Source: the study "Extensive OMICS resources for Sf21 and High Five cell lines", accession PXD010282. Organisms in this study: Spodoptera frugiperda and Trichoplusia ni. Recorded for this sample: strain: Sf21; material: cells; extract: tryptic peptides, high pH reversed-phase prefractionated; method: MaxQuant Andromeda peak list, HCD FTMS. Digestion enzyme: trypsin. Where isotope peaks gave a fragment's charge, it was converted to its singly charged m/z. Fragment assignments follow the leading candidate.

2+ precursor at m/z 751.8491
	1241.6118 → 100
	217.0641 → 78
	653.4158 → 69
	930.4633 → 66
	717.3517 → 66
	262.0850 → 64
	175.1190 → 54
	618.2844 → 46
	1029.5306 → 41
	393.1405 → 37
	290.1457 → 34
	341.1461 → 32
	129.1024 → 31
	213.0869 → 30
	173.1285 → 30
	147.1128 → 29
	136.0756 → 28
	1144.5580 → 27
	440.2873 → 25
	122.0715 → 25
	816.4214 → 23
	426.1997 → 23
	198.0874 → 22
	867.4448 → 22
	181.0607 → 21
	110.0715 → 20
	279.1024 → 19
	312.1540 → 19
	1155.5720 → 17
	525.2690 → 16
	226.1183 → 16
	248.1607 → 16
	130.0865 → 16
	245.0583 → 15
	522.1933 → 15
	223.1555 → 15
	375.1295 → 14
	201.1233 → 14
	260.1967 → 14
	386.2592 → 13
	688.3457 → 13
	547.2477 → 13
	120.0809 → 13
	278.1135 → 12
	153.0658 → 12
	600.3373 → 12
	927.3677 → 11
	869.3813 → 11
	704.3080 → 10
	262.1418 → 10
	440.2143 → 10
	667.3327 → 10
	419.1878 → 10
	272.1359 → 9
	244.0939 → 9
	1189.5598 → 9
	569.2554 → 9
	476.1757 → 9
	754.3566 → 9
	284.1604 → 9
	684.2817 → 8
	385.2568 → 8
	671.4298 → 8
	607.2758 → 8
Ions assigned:
175.12 y1
290.15 y2
419.19 y3
547.25 y4
618.28 y5
717.35 y6
816.42 y7
930.46 y8
1029.53 y9
1144.56 y10
1241.61 y11
262.09 b2
272.14 y2-H2O
198.09 b2-CH4SO
245.06 b2-NH3
312.15 internal PDV
426.20 internal NPDV
525.27 internal PDVNV
Proposed peptides:
- M(+15.99)NPDVNVVAQEN(+0.98)R [99%]
Modified residues: oxidation on M1 and deamidation on N12
Molecular formula: C60H99N19O24S
Calculated mass: 1501.6831 Da
Bonds covered: 11 of 12
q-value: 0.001
From protein: E1 ubiquitin-activating enzyme (LOC118269427, A0A2H1X2R9)
Position in protein: 528-540
Organism: Spodoptera frugiperda